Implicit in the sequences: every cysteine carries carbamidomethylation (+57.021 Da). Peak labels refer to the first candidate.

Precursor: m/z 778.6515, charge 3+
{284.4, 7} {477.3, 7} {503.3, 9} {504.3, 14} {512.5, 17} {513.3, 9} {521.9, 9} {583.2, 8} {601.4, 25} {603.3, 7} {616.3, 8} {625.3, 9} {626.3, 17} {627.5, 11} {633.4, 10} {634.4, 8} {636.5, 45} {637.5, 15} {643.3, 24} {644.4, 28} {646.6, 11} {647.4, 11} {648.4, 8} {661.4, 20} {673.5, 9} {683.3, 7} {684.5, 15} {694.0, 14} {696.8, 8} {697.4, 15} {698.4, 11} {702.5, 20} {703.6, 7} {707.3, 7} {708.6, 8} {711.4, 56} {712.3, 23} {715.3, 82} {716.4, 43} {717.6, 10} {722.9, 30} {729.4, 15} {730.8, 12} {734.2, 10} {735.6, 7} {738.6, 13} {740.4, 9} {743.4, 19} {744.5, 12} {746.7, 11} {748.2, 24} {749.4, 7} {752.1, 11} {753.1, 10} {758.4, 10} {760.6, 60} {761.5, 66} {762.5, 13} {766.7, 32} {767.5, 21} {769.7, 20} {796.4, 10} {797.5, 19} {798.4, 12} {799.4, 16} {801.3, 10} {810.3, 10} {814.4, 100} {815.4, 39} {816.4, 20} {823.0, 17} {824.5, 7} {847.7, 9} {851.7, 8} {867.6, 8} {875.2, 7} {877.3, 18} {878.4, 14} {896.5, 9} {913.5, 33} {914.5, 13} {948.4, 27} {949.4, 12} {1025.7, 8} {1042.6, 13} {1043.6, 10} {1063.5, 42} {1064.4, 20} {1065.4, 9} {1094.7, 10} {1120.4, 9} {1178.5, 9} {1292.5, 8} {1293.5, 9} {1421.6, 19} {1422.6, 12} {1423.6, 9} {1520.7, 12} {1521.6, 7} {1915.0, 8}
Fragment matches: y2 +HK at 284.4; y5 +SDD at 601.4; y6 +N at 715.3; y7 +V at 814.4; y8 +V at 913.5; y9 +E at 1042.6; y9 2+ at 521.9; y12 2+ +GGD at 636.5; y13 2+ +D at 694.0; y14 2+ +A at 729.4; y16 2+ +DE at 851.7; b4 at 504.3; b5 +E at 633.4; b6 +D at 748.2; b7 +E at 877.3; b8 +A at 948.4; b9 +D at 1063.5; b10 +G at 1120.4; b12 +GD at 1292.5; b12 2+ at 646.6; b13 +E at 1421.6; b13 2+ at 711.4; b14 +V at 1520.7; b14 2+ at 760.6; b15 2+ +V at 810.3; b16 2+ +N at 867.6; b20 2+ at 1094.7; y5-H2O at 583.2; y7-H2O at 796.4; b5-NH3 at 616.3; b13-H2O 2+ at 702.5; b15-H2O 2+ at 801.3; y6 13C at 716.4; b6 13C at 749.4; y7 13C at 815.4; y8 13C at 914.5; b8 13C at 949.4; y9 13C at 1043.6; b9 13C at 1064.4; b13 13C at 1422.6; b14 13C at 1521.6
Top candidate: SREMEDEADGGDEVVNSDDHK
How sure: firm
Modifications: none; Calculated monoisotopic mass: 2332.9350 Da; Precursor mass error: -1.0 ppm; Explained intensity: 53%; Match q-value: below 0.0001

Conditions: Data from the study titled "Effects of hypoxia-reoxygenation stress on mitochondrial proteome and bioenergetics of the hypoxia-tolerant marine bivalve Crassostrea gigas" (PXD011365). Biological source: Magallana gigas. The proteins underwent trypsin digestion. Fragment tolerance: 0.5 m/z.